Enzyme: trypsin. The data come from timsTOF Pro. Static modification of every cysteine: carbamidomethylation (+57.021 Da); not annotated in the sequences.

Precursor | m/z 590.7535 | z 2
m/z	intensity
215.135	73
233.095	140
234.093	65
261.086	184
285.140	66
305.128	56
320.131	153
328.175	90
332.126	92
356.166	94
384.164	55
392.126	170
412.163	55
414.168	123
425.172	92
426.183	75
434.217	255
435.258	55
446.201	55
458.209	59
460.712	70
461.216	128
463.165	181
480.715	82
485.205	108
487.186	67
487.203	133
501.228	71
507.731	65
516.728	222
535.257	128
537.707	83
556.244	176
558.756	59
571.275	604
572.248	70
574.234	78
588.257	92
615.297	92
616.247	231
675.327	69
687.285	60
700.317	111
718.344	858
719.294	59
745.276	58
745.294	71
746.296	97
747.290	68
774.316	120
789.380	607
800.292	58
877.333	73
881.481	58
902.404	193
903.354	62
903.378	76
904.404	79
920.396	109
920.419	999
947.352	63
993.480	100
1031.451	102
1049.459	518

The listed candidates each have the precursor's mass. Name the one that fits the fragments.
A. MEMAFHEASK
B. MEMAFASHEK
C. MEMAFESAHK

Pick A, MEMAFHEASK.

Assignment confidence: 99%
Peak annotations: 233.095 = a2; 261.086 = b2; 332.126 = internal EMA; 356.166 = internal AFH; 392.126 = b3; 425.172 = internal HEAS; 434.217 = y4; 460.712 = y8++; 463.165 = b4; 485.205 = internal AFHE; 487.203 = internal MAFH; 571.275 = y5; 718.344 = y6; 719.294 = a6; 747.290 = b6; 789.380 = y7; 902.404 = y8-H2O; 920.419 = y8; 1031.451 = y9-H2O; 1049.459 = y9